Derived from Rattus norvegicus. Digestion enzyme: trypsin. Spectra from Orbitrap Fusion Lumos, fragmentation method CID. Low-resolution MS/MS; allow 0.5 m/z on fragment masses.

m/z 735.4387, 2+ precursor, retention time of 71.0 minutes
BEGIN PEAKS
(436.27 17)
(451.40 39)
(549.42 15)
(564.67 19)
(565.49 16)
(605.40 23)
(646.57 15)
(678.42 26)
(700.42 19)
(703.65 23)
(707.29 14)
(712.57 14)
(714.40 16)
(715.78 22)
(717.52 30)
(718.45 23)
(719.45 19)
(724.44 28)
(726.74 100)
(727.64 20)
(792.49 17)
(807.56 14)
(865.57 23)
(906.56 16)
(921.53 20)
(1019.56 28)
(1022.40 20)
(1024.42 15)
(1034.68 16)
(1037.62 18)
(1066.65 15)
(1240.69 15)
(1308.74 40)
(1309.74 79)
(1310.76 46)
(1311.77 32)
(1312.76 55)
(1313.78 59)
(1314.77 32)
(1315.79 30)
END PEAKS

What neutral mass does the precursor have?
1468.863 Da, from (m/z − 1.00728) × 2.

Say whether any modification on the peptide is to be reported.
Yes, the following: a TMTpro tag on the N-terminus and a TMTpro tag on K7.

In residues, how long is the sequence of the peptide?
7 residues.

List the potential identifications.
(tmtpro)-MINENLK(tmtpro)
Estimated confidence: 0.99

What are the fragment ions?
436.27 → b_1
451.40 → y_1
549.42 → b_2
678.42 → y_3
726.74 → prec-H2O++
792.49 → b_4
807.56 → y_4
906.56 → b_5
921.53 → y_5
1019.56 → b_6
1034.68 → y_6

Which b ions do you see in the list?
b1, b2, b4, b5 and b6.